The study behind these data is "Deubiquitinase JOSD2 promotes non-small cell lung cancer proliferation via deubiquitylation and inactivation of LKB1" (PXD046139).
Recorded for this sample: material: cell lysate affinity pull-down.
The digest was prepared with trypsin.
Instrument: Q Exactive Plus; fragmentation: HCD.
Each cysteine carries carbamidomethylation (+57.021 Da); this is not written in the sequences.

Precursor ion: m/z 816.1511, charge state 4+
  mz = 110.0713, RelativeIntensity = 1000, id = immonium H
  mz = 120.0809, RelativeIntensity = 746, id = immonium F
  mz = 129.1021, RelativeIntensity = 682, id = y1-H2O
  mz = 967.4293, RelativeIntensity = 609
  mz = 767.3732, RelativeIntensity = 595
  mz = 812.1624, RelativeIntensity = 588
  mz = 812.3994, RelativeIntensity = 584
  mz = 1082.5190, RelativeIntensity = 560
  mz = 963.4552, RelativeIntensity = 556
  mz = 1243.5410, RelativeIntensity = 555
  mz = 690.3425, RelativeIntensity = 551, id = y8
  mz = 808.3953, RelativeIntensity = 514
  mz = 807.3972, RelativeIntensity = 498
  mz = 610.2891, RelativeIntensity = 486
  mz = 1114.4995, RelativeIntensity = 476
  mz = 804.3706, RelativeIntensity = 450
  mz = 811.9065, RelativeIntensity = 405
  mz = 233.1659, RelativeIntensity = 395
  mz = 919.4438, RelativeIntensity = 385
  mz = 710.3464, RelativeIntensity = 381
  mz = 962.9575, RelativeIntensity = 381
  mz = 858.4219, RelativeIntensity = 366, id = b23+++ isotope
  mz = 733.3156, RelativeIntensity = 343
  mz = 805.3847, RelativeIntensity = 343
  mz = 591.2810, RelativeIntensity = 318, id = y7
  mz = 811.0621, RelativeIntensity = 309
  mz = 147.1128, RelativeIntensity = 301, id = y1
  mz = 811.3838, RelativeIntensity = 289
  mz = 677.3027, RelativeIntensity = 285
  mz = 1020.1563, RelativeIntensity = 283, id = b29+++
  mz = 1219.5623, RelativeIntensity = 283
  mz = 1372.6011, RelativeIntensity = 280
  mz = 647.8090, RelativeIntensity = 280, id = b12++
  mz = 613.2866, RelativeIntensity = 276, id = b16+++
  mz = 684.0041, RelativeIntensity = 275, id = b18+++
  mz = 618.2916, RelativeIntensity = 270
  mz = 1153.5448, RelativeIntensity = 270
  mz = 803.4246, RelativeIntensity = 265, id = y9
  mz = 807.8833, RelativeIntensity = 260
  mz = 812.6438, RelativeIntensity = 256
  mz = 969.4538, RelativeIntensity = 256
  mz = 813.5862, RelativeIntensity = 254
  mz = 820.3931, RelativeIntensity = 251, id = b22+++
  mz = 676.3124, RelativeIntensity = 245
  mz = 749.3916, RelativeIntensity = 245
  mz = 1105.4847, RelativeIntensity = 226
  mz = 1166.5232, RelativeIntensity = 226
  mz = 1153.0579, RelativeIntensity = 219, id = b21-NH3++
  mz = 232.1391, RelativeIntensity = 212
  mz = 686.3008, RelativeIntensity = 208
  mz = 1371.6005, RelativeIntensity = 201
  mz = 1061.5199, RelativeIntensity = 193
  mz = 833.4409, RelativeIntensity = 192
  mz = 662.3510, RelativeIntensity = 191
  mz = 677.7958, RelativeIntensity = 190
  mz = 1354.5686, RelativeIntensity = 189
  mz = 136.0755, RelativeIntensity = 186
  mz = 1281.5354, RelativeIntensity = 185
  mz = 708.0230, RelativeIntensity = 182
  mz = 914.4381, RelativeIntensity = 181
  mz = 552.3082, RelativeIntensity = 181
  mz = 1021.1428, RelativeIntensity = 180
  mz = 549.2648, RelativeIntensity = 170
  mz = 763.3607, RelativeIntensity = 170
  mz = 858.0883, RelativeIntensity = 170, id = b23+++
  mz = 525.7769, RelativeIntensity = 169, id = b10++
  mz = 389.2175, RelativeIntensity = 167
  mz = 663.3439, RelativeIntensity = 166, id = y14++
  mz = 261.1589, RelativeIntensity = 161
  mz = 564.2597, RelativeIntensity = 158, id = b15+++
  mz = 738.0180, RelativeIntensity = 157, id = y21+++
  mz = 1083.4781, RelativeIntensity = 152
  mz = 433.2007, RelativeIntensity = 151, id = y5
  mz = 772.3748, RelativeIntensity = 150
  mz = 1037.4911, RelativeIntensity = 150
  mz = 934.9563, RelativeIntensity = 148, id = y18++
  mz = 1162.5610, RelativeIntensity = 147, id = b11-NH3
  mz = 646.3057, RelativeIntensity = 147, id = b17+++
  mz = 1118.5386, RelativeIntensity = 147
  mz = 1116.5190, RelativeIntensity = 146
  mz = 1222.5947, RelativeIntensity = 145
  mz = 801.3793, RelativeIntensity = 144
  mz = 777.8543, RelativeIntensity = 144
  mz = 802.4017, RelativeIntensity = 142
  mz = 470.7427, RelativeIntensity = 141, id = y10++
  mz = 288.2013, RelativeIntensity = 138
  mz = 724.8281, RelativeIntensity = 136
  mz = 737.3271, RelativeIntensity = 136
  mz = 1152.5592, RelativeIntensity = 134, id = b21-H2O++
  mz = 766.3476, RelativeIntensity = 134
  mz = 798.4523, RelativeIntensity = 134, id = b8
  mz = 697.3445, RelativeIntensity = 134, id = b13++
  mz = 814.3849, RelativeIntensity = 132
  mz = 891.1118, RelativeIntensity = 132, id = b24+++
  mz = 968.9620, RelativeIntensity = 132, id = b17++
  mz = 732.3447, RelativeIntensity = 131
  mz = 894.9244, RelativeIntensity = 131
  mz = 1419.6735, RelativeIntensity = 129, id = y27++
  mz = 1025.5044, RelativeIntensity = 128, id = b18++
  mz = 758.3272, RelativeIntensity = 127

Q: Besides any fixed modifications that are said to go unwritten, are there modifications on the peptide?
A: No, there is none to report.

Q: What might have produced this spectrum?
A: RPLGVFAGHDEDVCHFVLANSHIVSAGGDGK
Chance of being right: 98%

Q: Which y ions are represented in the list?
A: y1, y5, y7, y8, y9, y10, y14, y18, y21 and y27.

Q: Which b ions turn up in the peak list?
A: b8, b10, b12, b13, b15, b16, b17, b18, b22, b23, b24 and b29.

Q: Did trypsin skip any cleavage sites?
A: No, none.